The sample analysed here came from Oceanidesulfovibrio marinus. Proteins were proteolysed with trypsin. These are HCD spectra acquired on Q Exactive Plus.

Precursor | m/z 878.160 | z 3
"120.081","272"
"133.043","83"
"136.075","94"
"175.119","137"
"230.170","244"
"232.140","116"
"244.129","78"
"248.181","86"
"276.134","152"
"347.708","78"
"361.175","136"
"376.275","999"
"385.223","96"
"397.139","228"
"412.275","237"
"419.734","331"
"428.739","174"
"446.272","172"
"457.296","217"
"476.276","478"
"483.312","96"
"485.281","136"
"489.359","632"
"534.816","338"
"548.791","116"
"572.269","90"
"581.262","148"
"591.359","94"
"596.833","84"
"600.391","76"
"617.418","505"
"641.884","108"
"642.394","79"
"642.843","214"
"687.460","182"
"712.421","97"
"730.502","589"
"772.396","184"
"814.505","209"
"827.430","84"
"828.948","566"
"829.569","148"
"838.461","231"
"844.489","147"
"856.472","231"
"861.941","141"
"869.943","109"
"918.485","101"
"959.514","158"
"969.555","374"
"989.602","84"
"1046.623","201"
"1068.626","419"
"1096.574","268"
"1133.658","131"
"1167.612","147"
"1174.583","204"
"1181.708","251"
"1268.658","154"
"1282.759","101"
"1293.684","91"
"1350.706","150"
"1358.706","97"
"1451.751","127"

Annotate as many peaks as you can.
376.28 = y1 | 489.36 = y2 | 617.42 = y3 | 730.50 = y4 | 829.57 = y5 | 989.60 = y6 | 1046.62 = y7 | 1133.66 = y8 | 1293.68 = y9 | 1350.71 = y10 | 1451.75 = y11 | 457.30 = b2 | 712.42 = b5 | 856.47 = b7 | 969.56 = b8 | 1068.63 = b9 | 1181.71 = b10 | 1282.76 = b11 | 600.39 = y3-NH3 | 838.46 = b7-H2O | 133.04 = C(cam) immonium | 230.17 = whole tag

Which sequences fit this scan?
[TMT6plex]-LNPSAGSLVLTGC[Carbamidomethyl]SGC[Carbamidomethyl]VLQLK[TMT6plex] [confident]